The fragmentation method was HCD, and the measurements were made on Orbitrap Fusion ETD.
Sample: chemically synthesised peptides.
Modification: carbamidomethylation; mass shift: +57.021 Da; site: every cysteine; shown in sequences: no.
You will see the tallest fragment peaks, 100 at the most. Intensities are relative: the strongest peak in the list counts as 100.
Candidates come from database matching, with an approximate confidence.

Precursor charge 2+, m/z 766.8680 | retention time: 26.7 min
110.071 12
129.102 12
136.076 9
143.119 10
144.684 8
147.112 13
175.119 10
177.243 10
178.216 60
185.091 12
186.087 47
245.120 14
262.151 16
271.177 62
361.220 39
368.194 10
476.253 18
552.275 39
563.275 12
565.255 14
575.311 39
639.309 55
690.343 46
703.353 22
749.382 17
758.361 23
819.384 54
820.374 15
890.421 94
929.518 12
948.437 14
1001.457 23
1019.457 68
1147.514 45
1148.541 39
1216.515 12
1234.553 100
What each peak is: 175.119 = y1 | 186.087 = b3 | 245.120 = y2-NH3 | 262.151 = y2 | 361.220 = y3 | 368.194 = b5-H2O | 476.253 = y4 | 565.255 = y10-H2O²⁺ | 575.311 = y5 | 690.343 = y6 | 758.361 = p-NH3²⁺ | 819.384 = y7 | 820.374 = y7 iso1 | 890.421 = y8 | 1001.457 = y9-H2O | 1019.457 = y9 | 1147.514 = y10 | 1234.553 = y11
First choice: GAGLSQEAEDVDVSR (fairly confident, 90%)
Explained intensity: 61%
Bond coverage: 12 of 14
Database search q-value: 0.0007
Neutral mass: 1531.721 Da